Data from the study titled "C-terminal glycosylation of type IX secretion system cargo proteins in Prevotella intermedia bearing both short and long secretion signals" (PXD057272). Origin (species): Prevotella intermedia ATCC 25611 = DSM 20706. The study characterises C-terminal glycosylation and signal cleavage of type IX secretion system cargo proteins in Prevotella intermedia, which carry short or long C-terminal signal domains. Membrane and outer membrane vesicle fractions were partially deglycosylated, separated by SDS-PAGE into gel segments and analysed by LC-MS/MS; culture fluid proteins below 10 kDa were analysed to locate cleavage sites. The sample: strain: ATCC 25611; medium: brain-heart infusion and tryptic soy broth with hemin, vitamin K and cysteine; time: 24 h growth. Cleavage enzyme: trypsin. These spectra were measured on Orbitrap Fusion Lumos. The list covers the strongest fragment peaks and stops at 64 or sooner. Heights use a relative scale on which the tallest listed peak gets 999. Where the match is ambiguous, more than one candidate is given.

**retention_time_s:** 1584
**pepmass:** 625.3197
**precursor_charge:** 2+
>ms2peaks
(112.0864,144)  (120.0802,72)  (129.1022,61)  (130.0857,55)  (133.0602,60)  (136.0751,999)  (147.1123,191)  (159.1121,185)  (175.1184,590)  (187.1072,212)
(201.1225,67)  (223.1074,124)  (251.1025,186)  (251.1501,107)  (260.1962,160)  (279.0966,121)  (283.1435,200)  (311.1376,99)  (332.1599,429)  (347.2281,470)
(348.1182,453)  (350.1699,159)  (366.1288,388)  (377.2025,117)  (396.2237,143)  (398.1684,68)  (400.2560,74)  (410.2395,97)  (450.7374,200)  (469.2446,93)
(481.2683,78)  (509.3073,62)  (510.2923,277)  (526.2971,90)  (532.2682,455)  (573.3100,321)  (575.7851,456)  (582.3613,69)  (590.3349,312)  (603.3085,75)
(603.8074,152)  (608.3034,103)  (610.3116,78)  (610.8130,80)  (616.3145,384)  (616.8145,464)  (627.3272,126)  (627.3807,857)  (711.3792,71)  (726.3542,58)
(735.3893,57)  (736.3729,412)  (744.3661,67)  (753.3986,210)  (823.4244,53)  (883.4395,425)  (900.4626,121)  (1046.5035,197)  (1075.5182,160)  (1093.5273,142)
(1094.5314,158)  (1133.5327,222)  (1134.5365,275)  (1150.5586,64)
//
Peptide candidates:
1. VSYFYSATRR (prob. 99%)
Modifications: none | Monoisotopic mass: 1248.6251 Da | Error: -0.2 ppm | Share of listed intensity explained: 62% | Measured neutral mass: 1248.625 Da | Stretches of unproven order: S6-R9
Ion assignments:
mz,ion
175.1184,y1
590.3349,y5
753.3986,y6
377.2025,y6^2
900.4626,y7
450.7374,y7^2
532.2682,y8^2
1150.5586,y9
575.7851,y9^2
187.1072,b2
350.1699,b3
1075.5182,b9
573.3100,y5-NH3
735.3893,y6-H2O
736.3729,y6-NH3
883.4395,y7-NH3
1046.5035,y8-NH3
1133.5327,y9-NH3
332.1599,b3-H2O
159.1121,a2
616.3145,prec-H2O^2
223.1074,int(SY-CO)
251.1025,int(SY)
283.1435,int(YF-CO)
311.1376,int(YF)
398.1684,int(SYF)
112.0864,imm R-NH3
120.0802,imm F
136.0751,imm Y
616.8145,prec-H2O^2 13C
1134.5365,y9-NH3 13C